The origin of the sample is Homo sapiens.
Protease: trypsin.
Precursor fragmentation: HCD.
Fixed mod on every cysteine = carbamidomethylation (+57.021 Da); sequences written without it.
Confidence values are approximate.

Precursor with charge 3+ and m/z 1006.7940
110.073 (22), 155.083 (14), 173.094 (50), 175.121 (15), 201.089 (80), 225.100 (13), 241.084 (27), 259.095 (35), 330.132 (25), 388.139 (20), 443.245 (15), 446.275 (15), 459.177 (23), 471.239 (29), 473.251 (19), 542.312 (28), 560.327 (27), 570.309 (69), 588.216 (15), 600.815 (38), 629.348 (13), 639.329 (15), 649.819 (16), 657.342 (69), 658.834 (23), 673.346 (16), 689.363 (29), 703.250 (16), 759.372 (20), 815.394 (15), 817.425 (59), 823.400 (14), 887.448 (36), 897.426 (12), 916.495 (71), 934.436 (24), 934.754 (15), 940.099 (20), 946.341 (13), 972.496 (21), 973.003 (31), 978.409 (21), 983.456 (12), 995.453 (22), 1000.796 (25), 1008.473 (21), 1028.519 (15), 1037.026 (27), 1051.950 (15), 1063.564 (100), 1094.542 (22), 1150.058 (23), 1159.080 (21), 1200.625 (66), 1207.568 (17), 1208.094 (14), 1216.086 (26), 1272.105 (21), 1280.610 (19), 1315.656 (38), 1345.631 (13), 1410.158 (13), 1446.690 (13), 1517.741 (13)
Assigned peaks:
  110.073 H immonium
  173.094 a2
  175.121 y1
  201.089 b2
  241.084 int. EE-H2O
  259.095 int. EE
  330.132 b3
  388.139 int. EEE
  446.275 y4
  459.177 b4
  542.312 y5-H2O
  560.327 y5
  588.216 b5
  600.815 y10²⁺
  649.819 y11-NH3²⁺
  689.363 y6
  703.250 b6
  759.372 y13²⁺
  817.425 y7
  823.400 y14²⁺
  887.448 y15²⁺
  916.495 y8
  940.099 y24³⁺
  946.341 b8
  972.496 y17²⁺
  973.003 y17²⁺ isotope
  978.409 b17²⁺
  1000.796 parent-H2O³⁺
  1028.519 y18-NH3²⁺
  1037.026 y18²⁺
  1051.950 b18²⁺
  1063.564 y9
  1094.542 y19²⁺
  1150.058 y20-NH3²⁺
  1200.625 y10
  1207.568 y21-NH3²⁺
  1216.086 y21²⁺
  1272.105 y22-NH3²⁺
  1280.610 y22²⁺
  1315.656 y11
  1446.690 y12
  1517.741 y13
Call: AEEEEDQDEGIKQAMN(deam)HFVQENGTLR - 99%
Error: +9.7 ppm
Intensity explained: 72%
Cleavages seen: 21 of 25
Protein: Nectin-4 (NECTIN4, Q96NY8)